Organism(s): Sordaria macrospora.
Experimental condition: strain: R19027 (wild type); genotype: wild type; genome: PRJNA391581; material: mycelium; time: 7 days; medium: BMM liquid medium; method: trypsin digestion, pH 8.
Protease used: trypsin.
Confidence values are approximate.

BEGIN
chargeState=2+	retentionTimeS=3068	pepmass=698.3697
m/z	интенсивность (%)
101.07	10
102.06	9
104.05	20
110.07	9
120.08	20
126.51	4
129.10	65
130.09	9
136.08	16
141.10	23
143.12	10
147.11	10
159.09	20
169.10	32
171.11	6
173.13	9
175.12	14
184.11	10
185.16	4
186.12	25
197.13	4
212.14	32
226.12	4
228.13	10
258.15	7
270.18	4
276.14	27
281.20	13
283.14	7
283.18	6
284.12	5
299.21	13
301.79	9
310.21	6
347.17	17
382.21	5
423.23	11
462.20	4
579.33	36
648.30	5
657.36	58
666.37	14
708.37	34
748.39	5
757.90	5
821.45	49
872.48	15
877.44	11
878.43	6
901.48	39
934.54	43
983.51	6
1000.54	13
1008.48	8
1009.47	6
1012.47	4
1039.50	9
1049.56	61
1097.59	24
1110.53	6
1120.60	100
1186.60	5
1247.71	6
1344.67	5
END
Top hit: M[+15.9949]KADLLEGVTFR, 99%
Mods: oxidation on M1
Calculated mass: 1394.7228 Da
Mass error: +1.5 ppm
Bond coverage: 8 of 11
Residues the ladder does not order: M1-K2, G8-V9, T10-F11
Fragment annotation: 175.12 [y1] | 423.23 [y3] | 579.33 [y5] | 708.37 [y6] | 821.45 [y7] | 934.54 [y8] | 1049.56 [y9] | 1120.60 [y10] | 276.14 [b2] | 347.17 [b3] | 462.20 [b4] | 212.14 [b2-64] | 283.18 [b3-64] | 666.37 [precursor-64^2+] | 258.15 [int GVT] | 102.06 [imm. E] | 104.05 [imm. M] | 120.08 [imm. F]